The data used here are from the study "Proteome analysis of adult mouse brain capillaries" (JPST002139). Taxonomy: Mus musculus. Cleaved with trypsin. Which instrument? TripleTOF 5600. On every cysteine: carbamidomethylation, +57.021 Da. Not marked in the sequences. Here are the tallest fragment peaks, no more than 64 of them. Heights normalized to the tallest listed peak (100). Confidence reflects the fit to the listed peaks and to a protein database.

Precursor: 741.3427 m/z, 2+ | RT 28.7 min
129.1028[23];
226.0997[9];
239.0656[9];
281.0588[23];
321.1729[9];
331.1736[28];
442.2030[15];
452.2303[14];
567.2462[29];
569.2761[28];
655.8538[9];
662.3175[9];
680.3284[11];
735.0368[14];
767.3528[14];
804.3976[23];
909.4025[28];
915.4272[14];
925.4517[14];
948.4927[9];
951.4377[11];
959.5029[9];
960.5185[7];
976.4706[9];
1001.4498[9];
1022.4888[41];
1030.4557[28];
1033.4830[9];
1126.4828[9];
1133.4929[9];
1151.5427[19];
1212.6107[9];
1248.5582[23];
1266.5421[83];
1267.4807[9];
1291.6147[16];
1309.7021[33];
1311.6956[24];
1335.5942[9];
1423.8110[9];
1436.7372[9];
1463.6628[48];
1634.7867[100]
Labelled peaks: y3 +SSK 321.1729, y5 +DM 567.2462, y6 +L 680.3284, y8 +DN 909.4025, y9 +I 1022.4888, y10 +E 1151.5427, y11 +D 1266.5421, b8 915.4272, b9 +D 1030.4557, b11 +MS 1248.5582, b12 +S 1335.5942, y1-H2O 129.1028, y6-H2O 662.3175, y10-H2O 1133.4929
Suggested sequence: SKDEIDNLDMSSK
Certainty: very high
Close rivals: none
Formula: C59H100N16O26S; Monoisotopic mass: 1480.6715 Da; Bonds covered: 10 of 12; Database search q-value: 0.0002; Taxon: Mus musculus; Stretches of unproven order: S1-K2, D6-N7